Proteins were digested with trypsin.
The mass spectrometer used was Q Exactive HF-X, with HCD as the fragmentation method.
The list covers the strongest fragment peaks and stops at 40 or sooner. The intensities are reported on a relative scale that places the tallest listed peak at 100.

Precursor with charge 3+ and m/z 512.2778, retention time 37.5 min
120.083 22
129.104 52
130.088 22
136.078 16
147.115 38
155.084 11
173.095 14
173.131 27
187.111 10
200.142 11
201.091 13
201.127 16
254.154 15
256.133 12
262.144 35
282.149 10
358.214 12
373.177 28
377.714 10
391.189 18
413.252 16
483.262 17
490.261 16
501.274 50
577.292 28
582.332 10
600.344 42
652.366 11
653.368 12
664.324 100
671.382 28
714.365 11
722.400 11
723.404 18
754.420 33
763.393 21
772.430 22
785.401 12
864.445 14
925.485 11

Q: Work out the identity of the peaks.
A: 147.115 = y(1) | 262.144 = y(2) | 391.189 = y(3) | 490.261 = y(4) | 577.292 = y(5) | 664.324 = y(6) | 763.393 = y(7) | 864.445 = y(8) | 501.274 = b(5) | 600.344 = b(6) | 671.382 = b(7) | 772.430 = b(8) | 129.104 = y(1)-H2O | 130.088 = y(1)-NH3 | 373.177 = y(3)-H2O | 483.262 = b(5)-H2O | 582.332 = b(6)-H2O | 653.368 = b(7)-H2O | 754.420 = b(8)-H2O | 377.714 = b(8)-H2O^2+ | 155.084 = int. AT-H2O | 173.095 = int. AT | 173.131 = int. TV-CO | 187.111 = int. VS | 201.127 = int. TV

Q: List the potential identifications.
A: KGDTVVATVSSVEDK
Reliability: 0.99
Next best: none found

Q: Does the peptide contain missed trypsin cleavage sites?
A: 1, C-terminal to K1.

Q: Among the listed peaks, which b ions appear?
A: b5, b6, b7 and b8.